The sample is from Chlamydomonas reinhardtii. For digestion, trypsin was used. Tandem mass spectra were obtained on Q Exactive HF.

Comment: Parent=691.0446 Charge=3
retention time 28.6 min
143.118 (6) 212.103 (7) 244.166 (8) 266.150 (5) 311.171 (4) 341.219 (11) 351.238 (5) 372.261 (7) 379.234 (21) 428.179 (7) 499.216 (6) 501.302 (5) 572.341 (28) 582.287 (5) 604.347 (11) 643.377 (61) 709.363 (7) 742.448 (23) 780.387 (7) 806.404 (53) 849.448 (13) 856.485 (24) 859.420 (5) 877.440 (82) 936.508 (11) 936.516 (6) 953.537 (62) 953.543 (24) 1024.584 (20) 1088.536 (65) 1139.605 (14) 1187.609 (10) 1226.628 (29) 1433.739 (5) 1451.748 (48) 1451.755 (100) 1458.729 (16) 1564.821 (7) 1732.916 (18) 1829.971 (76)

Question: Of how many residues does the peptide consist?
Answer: The peptide has 21 residues.

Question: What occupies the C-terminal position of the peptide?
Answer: Lysine, written K.

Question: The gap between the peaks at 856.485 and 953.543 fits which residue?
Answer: A difference of 97.058 is observed; it matches proline (P), residue mass 97.053.

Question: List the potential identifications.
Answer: GLAPPALPQSDAPNVAAEKPK (prob. 99%)

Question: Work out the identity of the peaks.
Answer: 143.12 = a2 | 212.10 = int PN | 244.17 = y2 | 266.15 = int APP | 311.17 = int PNV | 372.26 = y3 | 379.23 = int LAPP | 428.18 = int PQSD | 499.22 = int PQSDA | 501.30 = y4 | 572.34 = y5 | 582.29 = int PNVAAE | 604.35 = int PPALPQ | 643.38 = y6 | 742.45 = y7 | 856.49 = y8 | 936.52 = y9-NH3 | 953.54 = y9 | 1024.58 = y10 | 1139.61 = y11 | 1226.63 = y12 | 1433.74 = y14-H2O | 1451.75 = y14 | 1564.82 = y15 | 1732.92 = y17 | 1829.97 = y18

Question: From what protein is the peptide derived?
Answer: Cytochrome b6-f complex subunit petO, chloroplastic (PETO, Q9LLC6), residues 80 to 100.